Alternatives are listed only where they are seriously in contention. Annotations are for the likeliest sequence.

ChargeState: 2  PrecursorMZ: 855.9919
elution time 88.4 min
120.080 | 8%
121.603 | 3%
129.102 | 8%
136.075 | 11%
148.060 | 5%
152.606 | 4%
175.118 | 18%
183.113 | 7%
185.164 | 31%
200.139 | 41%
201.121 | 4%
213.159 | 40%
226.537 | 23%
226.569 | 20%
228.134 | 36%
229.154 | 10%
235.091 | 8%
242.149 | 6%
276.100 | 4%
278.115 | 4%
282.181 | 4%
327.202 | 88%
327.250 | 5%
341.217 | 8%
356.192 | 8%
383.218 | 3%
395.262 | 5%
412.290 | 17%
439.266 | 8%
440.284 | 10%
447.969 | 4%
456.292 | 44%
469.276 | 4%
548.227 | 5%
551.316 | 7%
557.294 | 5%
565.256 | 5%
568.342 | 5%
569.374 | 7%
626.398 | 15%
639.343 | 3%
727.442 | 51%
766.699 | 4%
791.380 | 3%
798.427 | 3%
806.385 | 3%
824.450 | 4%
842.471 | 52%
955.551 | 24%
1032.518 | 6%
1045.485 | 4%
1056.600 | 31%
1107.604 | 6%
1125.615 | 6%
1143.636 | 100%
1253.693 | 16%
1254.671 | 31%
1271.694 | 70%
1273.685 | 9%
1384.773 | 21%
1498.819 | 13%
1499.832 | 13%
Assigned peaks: 175.118 [y1 +R], 456.292 [y4 +PAI], 569.374 [y5 +L], 626.398 [y6 +G], 727.442 [y7 +T], 842.471 [y8 +D], 955.551 [y9 +I], 1056.600 [y10 +T], 1143.636 [y11 +S], 1271.694 [y12 +Q], 1384.773 [y13 +I], 1498.819 [y14 +N], 213.159 [b2 +VL], 327.202 [b3 +N], 440.284 [b4 +I], 568.342 [b5 +Q], 439.266 [y4-NH3], 824.450 [y8-H2O], 469.276 [y9-H2O++], 1125.615 [y11-H2O], 1253.693 [y12-H2O], 1254.671 [y12-NH3], 551.316 [b5-NH3], 185.164 [a2], 412.290 [a4], 200.139 [internal-LN-CO], 228.134 [internal-LN], 242.149 [internal-IQ], 282.181 [internal-LPA], 341.217 [internal-LNI], 356.192 [internal-NIQ], 395.262 [internal-LPAI], 1499.832 [y14 M+1]
Top hit: VLNIQSTIDTGLPAIR
Probability correct: 0.70
Runners-up: VLNIQSTIDTGLPALR - 0.25
Mass alone cannot separate the I and L versions.

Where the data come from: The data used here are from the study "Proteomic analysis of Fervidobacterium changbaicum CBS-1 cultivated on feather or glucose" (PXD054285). Species sampled: Fervidobacterium changbaicum. Sample details: strain: CBS-1; genome: CP026721. The digesting enzyme was trypsin. Instrument: Orbitrap Exploris 480.